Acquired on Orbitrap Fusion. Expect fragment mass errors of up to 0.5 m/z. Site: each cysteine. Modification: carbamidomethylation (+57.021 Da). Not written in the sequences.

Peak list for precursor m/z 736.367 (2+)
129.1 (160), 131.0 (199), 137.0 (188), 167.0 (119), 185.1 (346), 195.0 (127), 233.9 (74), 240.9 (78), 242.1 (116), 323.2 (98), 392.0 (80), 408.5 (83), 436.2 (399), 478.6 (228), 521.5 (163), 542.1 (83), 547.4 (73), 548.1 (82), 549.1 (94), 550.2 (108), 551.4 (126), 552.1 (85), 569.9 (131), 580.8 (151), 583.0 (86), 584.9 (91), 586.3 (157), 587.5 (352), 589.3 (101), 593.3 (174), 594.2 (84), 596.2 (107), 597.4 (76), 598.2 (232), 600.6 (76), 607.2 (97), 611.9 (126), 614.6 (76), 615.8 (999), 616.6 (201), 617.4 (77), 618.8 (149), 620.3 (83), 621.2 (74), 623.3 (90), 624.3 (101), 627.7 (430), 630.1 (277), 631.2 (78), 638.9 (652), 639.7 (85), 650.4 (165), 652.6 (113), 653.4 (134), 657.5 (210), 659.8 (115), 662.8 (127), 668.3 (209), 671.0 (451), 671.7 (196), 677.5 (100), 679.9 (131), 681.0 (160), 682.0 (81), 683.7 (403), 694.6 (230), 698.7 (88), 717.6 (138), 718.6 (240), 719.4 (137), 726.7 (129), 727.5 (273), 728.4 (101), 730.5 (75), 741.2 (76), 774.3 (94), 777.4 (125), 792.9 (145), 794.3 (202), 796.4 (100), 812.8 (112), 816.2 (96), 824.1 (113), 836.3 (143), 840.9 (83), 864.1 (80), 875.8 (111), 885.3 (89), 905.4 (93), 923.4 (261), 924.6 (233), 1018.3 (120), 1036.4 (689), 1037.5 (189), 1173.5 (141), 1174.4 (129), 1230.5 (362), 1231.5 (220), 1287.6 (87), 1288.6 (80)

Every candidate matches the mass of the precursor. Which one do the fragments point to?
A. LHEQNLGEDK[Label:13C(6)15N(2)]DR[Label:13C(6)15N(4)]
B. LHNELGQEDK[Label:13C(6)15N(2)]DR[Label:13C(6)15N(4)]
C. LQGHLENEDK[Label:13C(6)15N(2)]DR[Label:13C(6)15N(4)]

C, sequence LQGHLENEDK[Label:13C(6)15N(2)]DR[Label:13C(6)15N(4)].

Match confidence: 99%
What each peak is: 167.0 [y1-18]; 185.1 [y1]; 242.1 [b2]; 436.2 [y3 or b4]; 549.1 [b5]; 587.5 [y9^2+]; 615.8 [y10^2+]; 671.0 [y11-18^2+]; 679.9 [y11^2+]; 727.5 [prec-18^2+]; 774.3 [b7-18]; 794.3 [y6]; 905.4 [y7-18]; 923.4 [y7]; 1036.4 [y8]; 1037.5 [y8 13C]; 1173.5 [y9]; 1174.4 [y9 13C]; 1230.5 [y10]; 1231.5 [y10 13C]; 1287.6 [b11]; 1288.6 [b11 13C]